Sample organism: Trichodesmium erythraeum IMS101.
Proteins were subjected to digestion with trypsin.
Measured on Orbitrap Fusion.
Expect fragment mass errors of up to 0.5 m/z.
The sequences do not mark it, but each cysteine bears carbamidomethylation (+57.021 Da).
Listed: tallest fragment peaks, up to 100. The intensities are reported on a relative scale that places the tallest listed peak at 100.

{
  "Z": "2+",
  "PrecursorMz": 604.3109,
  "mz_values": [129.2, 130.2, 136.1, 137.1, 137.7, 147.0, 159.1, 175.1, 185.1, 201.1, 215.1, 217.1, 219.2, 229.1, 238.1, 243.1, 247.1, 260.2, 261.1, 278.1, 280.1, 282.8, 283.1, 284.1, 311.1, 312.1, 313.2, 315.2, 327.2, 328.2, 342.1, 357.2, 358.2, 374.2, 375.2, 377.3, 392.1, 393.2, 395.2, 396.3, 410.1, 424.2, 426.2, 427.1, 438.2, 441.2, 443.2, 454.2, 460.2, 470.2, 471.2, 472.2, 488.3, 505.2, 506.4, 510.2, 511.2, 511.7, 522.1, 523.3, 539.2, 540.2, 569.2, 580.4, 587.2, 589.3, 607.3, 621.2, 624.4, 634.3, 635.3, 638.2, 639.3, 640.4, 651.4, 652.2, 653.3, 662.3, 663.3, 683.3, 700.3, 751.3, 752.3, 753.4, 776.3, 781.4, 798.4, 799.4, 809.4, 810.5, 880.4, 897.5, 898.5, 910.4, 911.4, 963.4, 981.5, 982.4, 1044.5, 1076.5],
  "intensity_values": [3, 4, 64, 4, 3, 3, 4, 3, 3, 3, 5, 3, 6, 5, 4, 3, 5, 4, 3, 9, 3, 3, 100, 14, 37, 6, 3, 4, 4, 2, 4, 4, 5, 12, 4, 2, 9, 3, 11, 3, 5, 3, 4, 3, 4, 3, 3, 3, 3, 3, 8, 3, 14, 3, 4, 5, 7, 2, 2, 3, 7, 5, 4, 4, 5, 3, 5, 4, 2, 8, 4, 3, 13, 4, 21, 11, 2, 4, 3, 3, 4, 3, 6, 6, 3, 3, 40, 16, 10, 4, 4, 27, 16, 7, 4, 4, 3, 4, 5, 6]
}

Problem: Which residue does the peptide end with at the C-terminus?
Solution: Lysine, i.e. K.

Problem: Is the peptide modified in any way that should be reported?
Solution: No.

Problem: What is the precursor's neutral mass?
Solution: The calculation (m/z − 1.00728) × 2 returns 1206.607 Da.

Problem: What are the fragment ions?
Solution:
- 147.0: y(1)
- 243.1: y(2)-NH3
- 260.2: y(2)
- 283.1: a(2)
- 311.1: b(2)
- 357.2: y(3)-NH3
- 374.2: y(3)
- 375.2: y(3)+i
- 392.1: b(3)-H2O
- 393.2: b(3)-H2O+i
- 410.1: b(3)
- 471.2: y(4)-NH3
- 472.2: y(4)-NH3+i
- 488.3: y(4)
- 634.3: y(5)-NH3
- 635.3: y(5)-NH3+i
- 651.4: y(5)
- 652.2: y(5)+i
- 781.4: y(6)-NH3
- 798.4: y(6)
- 799.4: y(6)+i
- 880.4: y(7)-NH3
- 897.5: y(7)
- 898.5: y(7)+i

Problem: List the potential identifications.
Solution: YFVFYNNLK (firm)

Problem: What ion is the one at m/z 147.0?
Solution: m/z 147.0 corresponds to y(1), i.e. the last residue (K), charge 1+.